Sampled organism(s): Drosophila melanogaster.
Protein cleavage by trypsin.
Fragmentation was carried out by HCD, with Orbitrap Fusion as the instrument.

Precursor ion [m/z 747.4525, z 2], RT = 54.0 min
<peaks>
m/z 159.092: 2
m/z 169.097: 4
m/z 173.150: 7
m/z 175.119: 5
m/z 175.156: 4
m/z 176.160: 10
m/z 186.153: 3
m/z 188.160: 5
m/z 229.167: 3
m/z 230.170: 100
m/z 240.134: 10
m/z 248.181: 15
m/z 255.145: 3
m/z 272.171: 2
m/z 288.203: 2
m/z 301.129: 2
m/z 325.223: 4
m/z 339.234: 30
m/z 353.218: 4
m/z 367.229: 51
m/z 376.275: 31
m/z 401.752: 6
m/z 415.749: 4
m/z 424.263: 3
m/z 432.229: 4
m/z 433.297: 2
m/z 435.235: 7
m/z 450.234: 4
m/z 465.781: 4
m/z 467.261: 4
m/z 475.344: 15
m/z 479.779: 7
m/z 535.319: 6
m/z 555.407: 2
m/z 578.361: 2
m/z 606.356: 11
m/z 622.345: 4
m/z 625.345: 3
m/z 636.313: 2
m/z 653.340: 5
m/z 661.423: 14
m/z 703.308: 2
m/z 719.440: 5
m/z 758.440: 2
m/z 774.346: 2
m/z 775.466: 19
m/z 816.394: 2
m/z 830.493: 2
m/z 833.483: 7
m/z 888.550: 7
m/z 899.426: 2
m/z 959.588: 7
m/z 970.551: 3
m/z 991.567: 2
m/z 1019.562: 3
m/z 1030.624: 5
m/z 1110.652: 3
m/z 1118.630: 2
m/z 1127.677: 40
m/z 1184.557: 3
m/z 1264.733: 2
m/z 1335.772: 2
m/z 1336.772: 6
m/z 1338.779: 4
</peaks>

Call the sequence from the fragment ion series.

Charge 2+ and m/z 747.4525 put the neutral mass of the precursor at 1492.890 Da.

y series (read from the C-terminus; start 19.018, water plus a proton):
y1 376.275: +357.257 = K(+229.16)
y2 475.344: +99.069 = V
y3 661.423: +186.079 = W
y4 775.466: +114.043 = N
y5 888.550: +113.084 = L/I
y6 959.588: +71.038 = A
y7 1030.624: +71.036 = A
y8 1127.677: +97.053 = P
Gap between the last y ion and the whole peptide (MH+): 366.22 = H with the terminal +229.16

b ladder (N-terminus first), start = proton (1.007):
b1 367.229: +366.222 = H with the terminal +229.16
b3 535.319: +168.090 = maybe A + P; order not shown
b4 606.356: +71.037 = A
b5 719.440: +113.084 = L/I
b6 833.483: +114.043 = N
b7 1019.562: +186.079 = W
b8 1118.630: +99.068 = V
End of the b ladder to MH+ - H2O: 357.26 = K(+229.16)

Result: (tmt)-HPAAINWVK(tmt), 1492.892 Da (calculated). Note that the steps do not separate L from I.

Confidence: 99%
Peaks accounted for: 230.170 cleaved tag | 367.229 b1 | 1127.677 y8 | 376.275 y1 | 339.234 a1 | 775.466 y4 | 475.344 y2 | 661.423 y3 | 606.356 b4 | 240.134 int PAA | 959.588 y6 | 833.483 b6 | 888.550 y5 | 535.319 b3 | 719.440 b5 | 653.340 int PAAINW | 1030.624 y7 | 467.261 int PAAIN | 353.218 int PAAI | 169.097 int PA | 1110.652 y8-NH3 | 1019.562 b7 | 991.567 a7 | 758.440 y4-NH3 | 301.129 int NW | 578.361 a4 | 1118.630 b8 | 159.092 Imm-W